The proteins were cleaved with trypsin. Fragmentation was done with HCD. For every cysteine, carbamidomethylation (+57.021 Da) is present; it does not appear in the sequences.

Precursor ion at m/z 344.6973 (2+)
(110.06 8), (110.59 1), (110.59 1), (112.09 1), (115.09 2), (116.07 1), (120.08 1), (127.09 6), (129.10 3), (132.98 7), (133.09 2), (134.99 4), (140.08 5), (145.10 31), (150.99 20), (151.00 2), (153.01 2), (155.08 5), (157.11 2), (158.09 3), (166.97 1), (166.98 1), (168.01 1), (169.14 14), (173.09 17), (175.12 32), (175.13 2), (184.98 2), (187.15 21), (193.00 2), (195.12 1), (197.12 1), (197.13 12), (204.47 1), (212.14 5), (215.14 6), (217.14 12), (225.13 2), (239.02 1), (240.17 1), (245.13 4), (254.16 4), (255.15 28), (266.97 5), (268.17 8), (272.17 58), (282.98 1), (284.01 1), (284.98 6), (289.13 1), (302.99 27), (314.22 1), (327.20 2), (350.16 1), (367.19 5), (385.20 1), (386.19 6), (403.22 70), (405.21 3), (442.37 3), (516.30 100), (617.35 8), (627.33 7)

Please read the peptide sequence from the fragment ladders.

Since the precursor at m/z 344.6973 has charge 2+, its neutral mass is 687.380 Da.

y ladder (C-terminus first), start = water + proton (19.018):
y1 175.12: +156.10 = R
y2 272.17: +97.05 = P
y3 403.22: +131.05 = M
y4 516.30: +113.08 = L/I
y5 617.35: +101.05 = T
From the last y ion up to MH+: 71.04 = A

The matching peptide is ATIMPR; 687.374 Da is its calculated mass. Caveat: nothing in these steps tells L from I.

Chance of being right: 99%
Peaks accounted for: 112.09 is Imm-R-NH3 | 145.10 is a2 | 155.08 is b2-H2O | 157.11 is y1-H2O | 158.09 is y1-NH3 | 173.09 is b2 | 175.12 is y1 | 187.15 is internal-TI-CO | 197.13 is internal-TI-H2O | 215.14 is internal-TI | 217.14 is internal-IM-CO | 245.13 is internal-IM | 254.16 is y2-H2O | 255.15 is y2-NH3 | 268.17 is b3-H2O | 272.17 is y2 | 385.20 is y3-H2O | 386.19 is y3-NH3 | 403.22 is y3 | 516.30 is y4 | 617.35 is y5